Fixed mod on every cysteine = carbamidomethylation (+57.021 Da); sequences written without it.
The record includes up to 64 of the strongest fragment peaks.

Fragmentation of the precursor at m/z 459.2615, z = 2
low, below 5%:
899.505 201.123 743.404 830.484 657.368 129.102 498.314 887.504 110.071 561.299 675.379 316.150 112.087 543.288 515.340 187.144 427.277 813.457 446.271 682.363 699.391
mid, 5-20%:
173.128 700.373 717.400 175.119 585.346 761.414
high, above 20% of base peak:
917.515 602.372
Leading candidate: SLDSALRR
Confidence: 99%
Modifications: none
Molecular formula: C37H68N14O13
Calculated monoisotopic mass: 916.5090 Da
Error: -0.6 ppm
Intensity explained: 89%
Bond coverage: 5 of 7
Measured neutral mass: 916.508 Da
Peptide ends: one end was not made by the enzyme
Order not fixed by the main ion series: A5-R7
Matched peaks:
| m/z | ion |
|---|---|
| 917.515 | prec |
| 602.372 | y5 |
| 173.128 | a2 |
| 700.373 | y6-NH3 |
| 717.400 | y6 |
| 175.119 | y1 |
| 585.346 | y5-NH3 |
| 201.123 | b2 |
| 743.404 | b7 |
| 830.484 | y7 |
| 498.314 | y4-NH3 |
| 316.150 | b3 |
| 112.087 | Imm-R-NH3 |
| 515.340 | y4 |
| 427.277 | y3-NH3 |
| 813.457 | y7-NH3 |
| 699.391 | y6-H2O |

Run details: The proteins were cleaved with trypsin. Data were collected on Orbitrap Exploris 480.